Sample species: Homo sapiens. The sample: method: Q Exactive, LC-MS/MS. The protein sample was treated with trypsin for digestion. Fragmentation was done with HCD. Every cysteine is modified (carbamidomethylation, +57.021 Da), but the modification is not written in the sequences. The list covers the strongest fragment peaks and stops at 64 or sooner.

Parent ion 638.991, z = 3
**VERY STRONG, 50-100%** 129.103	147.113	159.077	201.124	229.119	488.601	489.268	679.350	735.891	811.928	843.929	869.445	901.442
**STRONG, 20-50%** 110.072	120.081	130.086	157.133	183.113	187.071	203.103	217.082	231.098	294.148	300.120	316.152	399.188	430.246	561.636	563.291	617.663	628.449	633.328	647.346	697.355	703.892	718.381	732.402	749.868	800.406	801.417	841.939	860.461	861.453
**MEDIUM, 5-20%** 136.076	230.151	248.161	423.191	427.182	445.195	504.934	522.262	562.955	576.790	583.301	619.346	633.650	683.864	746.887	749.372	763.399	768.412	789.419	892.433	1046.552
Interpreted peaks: 147.113: y1 +K | 294.148: y2 +M[Oxidation] | 423.191: y3 +E | 522.262: y4 +V | 763.399: y6 +LQ | 892.433: y7 +E | 679.350: y11++ | 735.891: y12++ +L | 800.406: y13++ +E | 843.929: y14++ +S | 562.955: y14+++ | 901.442: y15++ +D | 229.119: b2 +LD | 316.152: b3 +S | 445.195: b4 +E | 576.790: b10++ | 633.328: b11++ +L | 697.355: b12++ +Q | 746.887: b13++ +V | 129.103: y1-H2O | 130.086: y1-NH3 | 230.151: y2-CH4SO | 647.346: y11-CH4SO++ | 703.892: y12-CH4SO++ | 768.412: y13-CH4SO++ | 811.928: y14-CH4SO++ | 427.182: b4-H2O | 869.445: b8-NH3 | 201.124: a2 | 617.663: parent-CH4SO+++ | 217.082: int SE | 110.072: immonium H | 563.291: y14+++ isotope
Candidate: LDSELTARHELQVEM[Oxidation]K (prob. 0.99)
PTMs: oxidation on M15
Chemical formula: C80H135N23O29S
Calculated mass: 1913.9517 Da
Explained intensity: 59%
Bond coverage: 12 of 15
From protein: Protein diaphanous homolog 1 (DIAPH1, O60610)
Protein positions: 488-503
Protein's organism: Homo sapiens
Neutral mass: 1913.951 Da